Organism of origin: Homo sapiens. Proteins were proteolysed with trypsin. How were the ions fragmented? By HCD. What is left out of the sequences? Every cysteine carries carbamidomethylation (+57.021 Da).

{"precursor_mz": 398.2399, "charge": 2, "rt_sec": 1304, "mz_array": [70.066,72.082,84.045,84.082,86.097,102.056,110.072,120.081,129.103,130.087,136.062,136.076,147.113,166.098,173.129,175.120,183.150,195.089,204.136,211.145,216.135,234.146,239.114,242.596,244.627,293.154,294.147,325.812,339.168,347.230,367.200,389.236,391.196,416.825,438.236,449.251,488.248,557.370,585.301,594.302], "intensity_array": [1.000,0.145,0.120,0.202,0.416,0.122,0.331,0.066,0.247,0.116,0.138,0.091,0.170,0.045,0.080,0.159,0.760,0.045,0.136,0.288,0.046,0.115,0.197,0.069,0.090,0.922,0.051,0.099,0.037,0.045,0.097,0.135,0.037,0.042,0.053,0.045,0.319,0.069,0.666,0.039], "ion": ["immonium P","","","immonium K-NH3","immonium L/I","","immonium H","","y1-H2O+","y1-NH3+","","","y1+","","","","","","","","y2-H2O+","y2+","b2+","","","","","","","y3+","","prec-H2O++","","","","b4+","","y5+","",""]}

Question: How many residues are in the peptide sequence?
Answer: It contains 7 residues.

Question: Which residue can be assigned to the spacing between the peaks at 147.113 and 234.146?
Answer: Taking the difference yields 87.033, in agreement with serine (S), residue mass 87.032.

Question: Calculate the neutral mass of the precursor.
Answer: (m/z − 1.00728) × 2 = 794.465 Da.

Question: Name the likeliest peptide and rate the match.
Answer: HTPLISK (confidence 95%)

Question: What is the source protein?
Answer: RAS protein activator like-3 (RASAL3, Q86YV0), residues 778 to 784; number of other genes with the same peptide: 1.